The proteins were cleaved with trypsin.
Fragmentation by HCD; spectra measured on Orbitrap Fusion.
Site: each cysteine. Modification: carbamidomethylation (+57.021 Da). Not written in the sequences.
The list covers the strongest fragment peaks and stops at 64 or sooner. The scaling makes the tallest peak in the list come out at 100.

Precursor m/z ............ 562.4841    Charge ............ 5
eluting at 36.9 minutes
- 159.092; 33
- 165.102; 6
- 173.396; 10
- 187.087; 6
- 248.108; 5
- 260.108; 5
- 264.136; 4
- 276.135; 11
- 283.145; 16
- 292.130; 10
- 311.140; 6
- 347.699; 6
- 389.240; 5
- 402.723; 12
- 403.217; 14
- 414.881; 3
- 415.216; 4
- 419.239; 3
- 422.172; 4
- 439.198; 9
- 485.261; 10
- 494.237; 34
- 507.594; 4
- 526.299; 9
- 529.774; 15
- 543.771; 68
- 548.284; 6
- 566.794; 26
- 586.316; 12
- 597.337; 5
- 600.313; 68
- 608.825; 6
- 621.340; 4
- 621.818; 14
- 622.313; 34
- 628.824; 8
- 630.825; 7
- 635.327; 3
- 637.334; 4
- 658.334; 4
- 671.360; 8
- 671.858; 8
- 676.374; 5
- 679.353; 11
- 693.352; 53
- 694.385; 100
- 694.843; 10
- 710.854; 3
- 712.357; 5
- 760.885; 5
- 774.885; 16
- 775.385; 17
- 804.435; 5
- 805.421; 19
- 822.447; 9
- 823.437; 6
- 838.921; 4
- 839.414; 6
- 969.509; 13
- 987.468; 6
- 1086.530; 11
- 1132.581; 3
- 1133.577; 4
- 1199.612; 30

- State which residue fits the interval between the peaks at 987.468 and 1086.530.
  The distance between the peaks is 99.062, which fits the residue mass of valine (V), 99.068.

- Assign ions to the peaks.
  389.24 -> y3 +LEK, 526.30 -> y4 +H, 597.34 -> y5 +A, 694.39 -> y6 +P, 347.70 -> y6^2, 822.45 -> y7 +Q, 969.51 -> y8 +F, 485.26 -> y8^2, 1132.58 -> y9 +Y, 566.79 -> y9^2, 630.83 -> y10^2 +Q, 712.36 -> y11^2 +Y, 987.47 -> b9, 494.24 -> b9^2, 1086.53 -> b10 +V, 543.77 -> b10^2, 1199.61 -> b11 +L, 600.31 -> b11^2, 693.35 -> b12^2 +W, 774.89 -> b13^2 +Y, 838.92 -> b14^2 +Q, 676.37 -> y6-H2O, 804.44 -> y7-H2O, 805.42 -> y7-NH3, 402.72 -> y7-H2O^2, 403.22 -> y7-NH3^2, 621.82 -> y10-H2O^2, 622.31 -> y10-NH3^2, 264.14 -> internal YQ-CO, 276.14 -> internal FQ, 283.15 -> internal YF-CO, 292.13 -> internal YQ, 311.14 -> internal YF, 419.24 -> internal PAHL, 439.20 -> internal QYF, 548.28 -> internal PAHLE, 159.09 -> Imm-W, 775.39 -> b13^2 13C, 1133.58 -> y9 13C

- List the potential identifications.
  AAEVNHHLDVLWYQYFQPAHLEK (99%)

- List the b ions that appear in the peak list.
  b9, b10, b11, b12, b13 and b14.

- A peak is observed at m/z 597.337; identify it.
  The signal at m/z 597.337 is annotated y5: the last 5 residues (AHLEK), charge 1+.